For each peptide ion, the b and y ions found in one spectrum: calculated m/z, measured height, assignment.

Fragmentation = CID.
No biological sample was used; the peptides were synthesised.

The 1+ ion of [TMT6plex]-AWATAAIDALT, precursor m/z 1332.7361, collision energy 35
801.446;100 (b6)
1029.557;98 (b8)
914.530;67 (b7)
1100.594;62 (b9)
730.409;51 (b5)
1213.678;46 (b10)
659.371;36 (b4)
558.324;31 (b3)
487.287;23 (b2)
1032.536;5 (y10)

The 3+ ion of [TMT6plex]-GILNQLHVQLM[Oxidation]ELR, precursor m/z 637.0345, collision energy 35
811.450;100 (b12^2)
503.306;86 (b7^2)
868.545;86 (b6)
288.203;50 (y2)
755.461;50 (b5)
805.424;50 (y6)
904.492;43 (y7)
552.840;36 (b8^2)
521.279;29 (y8^2)
673.411;29 (b10^2)
1041.551;21 (y8)
400.276;14 (b2)
513.360;14 (b3)
677.365;14 (y5)
746.929;14 (b11^2)
867.992;14 (b13^2)
564.281;7 (y4)
627.403;7 (b4)

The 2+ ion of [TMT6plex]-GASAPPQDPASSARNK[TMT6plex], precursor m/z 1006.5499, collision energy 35
1059.611;100 (y8)
953.489;84 (b8)
516.298;19 (b4)
1496.802;16 (y12)
748.905;15 (y12^2)
445.261;9 (b3)
530.309;7 (y8^2)
358.229;3 (b2)
827.939;3 (y14^2)
1399.749;3 (y11)
613.351;2 (b5)
804.489;2 (y5)
818.916;2 (b15^2)
838.462;2 (b7)
1174.638;2 (y9)
1567.839;2 (y13)
700.378;1 (y11^2)
717.457;1 (y4)
863.458;1 (y15^2)
891.521;1 (y6)
962.558;1 (y7)
1654.871;1 (y14)

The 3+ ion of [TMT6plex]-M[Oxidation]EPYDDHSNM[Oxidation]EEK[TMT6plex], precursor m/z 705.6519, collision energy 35
617.782;100 (y8^2)
610.758;58 (b8^2)
881.391;54 (b5)
805.819;46 (b11^2)
560.269;44 (y7^2)
634.361;33 (y3)
982.471;33 (y6)
376.276;31 (y1)
505.318;31 (y2)
667.780;31 (b9^2)
895.439;31 (y5)
996.418;29 (b6)
567.242;26 (b7^2)
741.297;21 (b10^2)
506.248;18 (b2)
870.340;17 (b12^2)
675.296;14 (y9^2)
781.396;14 (y4)
491.739;8 (y6^2)
1133.477;8 (b7)
377.206;7 (b1)
253.163;4 (y2^2)
448.223;2 (y5^2)
756.827;2 (y10^2)
766.364;2 (b4)
391.202;1 (y4^2)
603.301;1 (b3)
1220.509;1 (b8)
1234.557;1 (y8)

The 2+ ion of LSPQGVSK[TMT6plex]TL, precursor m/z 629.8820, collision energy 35
529.824;100 (y8^2)
564.335;11 (b9^2)
677.440;9 (y4)
513.811;5 (b8^2)
573.340;5 (y9^2)
582.325;5 (b6)
833.529;4 (y6)
590.407;2 (y3)
776.508;1 (y5)

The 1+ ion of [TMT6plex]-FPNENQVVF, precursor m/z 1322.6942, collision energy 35
1157.615;100 (b8)
1058.547;86 (b7)
959.478;49 (b6)
946.463;17 (y8)
717.377;12 (b4)
831.420;12 (b5)
588.334;3 (b3)
377.239;2 (b1)